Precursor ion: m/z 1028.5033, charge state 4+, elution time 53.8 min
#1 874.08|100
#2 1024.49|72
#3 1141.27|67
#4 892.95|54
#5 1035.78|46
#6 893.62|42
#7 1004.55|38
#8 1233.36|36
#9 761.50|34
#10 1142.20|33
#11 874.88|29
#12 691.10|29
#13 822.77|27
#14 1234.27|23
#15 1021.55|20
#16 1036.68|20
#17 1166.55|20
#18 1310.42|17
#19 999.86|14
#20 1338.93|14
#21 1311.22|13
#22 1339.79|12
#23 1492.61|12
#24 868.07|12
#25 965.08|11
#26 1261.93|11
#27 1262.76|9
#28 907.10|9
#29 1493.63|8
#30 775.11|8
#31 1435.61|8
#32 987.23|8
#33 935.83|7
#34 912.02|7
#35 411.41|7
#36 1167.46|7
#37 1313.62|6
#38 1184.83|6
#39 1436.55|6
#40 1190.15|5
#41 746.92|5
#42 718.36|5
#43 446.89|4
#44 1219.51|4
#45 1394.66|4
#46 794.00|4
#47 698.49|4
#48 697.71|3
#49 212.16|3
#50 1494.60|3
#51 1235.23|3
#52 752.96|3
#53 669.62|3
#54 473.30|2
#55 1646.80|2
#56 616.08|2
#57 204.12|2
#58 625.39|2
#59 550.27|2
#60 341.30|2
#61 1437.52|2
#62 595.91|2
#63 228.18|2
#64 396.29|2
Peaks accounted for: 411.41 (y7 2+); 446.89 (y8 2+ +A); 1035.78 (y18 2+); 1141.27 (y20 2+ +PN); 761.50 (y20 3+); 1184.83 (y21 2+ +S); 1233.36 (y22 2+ +P); 822.77 (y22 3+); 1261.93 (y23 2+ +G); 1310.42 (y24 2+ +P); 874.08 (y24 3+); 1338.93 (y25 2+ +G); 892.95 (y25 3+); 228.18 (b3 +GAV); 341.30 (b4 +I); 625.39 (b6 +RQ); 1219.51 (b11); 1435.61 (b13 +SE); 718.36 (b13 2+); 1492.61 (b14 +G); 1646.80 (b16 +PG); 868.07 (y24-H2O 3+); 669.62 (b13-H3PO4 2+); 1394.66 (b14-H3PO4); 697.71 (b14-H3PO4 2+); 775.11 (b16-H3PO4 2+); 907.10 (b18-H2O 2+); 1436.55 (b13 isotope); 1493.63 (b14 isotope)
Interpretation: GAVIRQNS[Phospho]DPTSEGPGPSPNPPSWVRPDNEAPPKVPQR, 75%; GAVIRQNSDPT[Phospho]SEGPGPSPNPPSWVRPDNEAPPKVPQR, 5%; GAVIRQNSDPTS[Phospho]EGPGPSPNPPSWVRPDNEAPPKVPQR, 5%
The doubt is over which residue is modified.
Protein: Misshapen-like kinase 1 (Mink1, Q9JM52)

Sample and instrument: Species of origin: Mus musculus. Conditions of this sample: strain: Swiss; material: brain synaptic membrane fraction; time: postnatal day 15; extract: immunoprecipitation, on-bead tryptic digest. The protease here was trypsin. Recorded with HCD fragmentation (instrument: Orbitrap Fusion Lumos). Fragment m/z values are accurate only to about 0.5.